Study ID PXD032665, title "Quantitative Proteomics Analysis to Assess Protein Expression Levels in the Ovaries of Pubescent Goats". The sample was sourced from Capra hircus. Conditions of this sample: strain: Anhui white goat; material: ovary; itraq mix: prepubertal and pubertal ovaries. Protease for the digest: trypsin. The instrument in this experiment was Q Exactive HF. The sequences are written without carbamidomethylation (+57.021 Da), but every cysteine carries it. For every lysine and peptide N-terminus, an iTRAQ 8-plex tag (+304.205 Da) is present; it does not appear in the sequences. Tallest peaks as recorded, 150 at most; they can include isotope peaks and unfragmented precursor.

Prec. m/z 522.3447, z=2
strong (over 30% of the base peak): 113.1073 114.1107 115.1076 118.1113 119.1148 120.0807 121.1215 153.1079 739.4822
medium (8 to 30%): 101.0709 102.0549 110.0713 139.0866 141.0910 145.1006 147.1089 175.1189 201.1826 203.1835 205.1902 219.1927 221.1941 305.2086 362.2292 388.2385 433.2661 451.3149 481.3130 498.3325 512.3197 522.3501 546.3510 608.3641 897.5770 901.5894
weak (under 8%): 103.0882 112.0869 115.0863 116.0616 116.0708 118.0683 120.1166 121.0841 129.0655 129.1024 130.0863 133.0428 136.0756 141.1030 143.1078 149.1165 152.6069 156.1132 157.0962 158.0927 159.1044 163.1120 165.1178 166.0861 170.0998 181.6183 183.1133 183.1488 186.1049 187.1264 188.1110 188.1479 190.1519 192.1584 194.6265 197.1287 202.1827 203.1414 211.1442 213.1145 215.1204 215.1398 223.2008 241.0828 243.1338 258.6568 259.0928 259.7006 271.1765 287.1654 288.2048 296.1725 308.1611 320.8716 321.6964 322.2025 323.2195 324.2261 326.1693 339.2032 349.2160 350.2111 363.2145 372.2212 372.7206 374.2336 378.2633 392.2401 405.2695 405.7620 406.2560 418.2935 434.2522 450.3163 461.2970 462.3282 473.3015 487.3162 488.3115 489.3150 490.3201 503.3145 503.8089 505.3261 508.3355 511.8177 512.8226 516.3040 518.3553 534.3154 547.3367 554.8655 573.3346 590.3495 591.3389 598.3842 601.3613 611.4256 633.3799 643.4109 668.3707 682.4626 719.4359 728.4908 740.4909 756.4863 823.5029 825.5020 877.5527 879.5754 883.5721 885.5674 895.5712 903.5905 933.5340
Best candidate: GALPLLR
Certainty: 0.90
Other contenders: none
Modified residues: only the fixed ones
Formula: C41[13C]7H86N13[15N]O11
Mass error: -5.5 ppm
Intensity explained: 48%
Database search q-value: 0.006
Precursor neutral mass: 1042.675 Da
Order taken from the database: none
Identified fragments: R-NH3 immonium = 112.0869 | reporter ion = 113.1073 | reporter ion = 114.1107 | reporter ion = 115.1076 | reporter ion = 118.1113 | reporter ion = 119.1148 | reporter ion = 120.1166 | reporter ion = 121.1215 | y1-NH3 = 158.0927 | y1 = 175.1189 | y2-NH3 = 271.1765 | y2 = 288.2048 | whole tag = 305.2086 | b1 = 362.2292 | a2 = 405.2695 | b2 = 433.2661 | y4-NH3 = 481.3130 | y4 = 498.3325 | a3 = 518.3553 | b3 = 546.3510 | y5 = 611.4256 | b4 = 643.4109 | y6 = 682.4626 | a5 = 728.4908 | b5 = 756.4863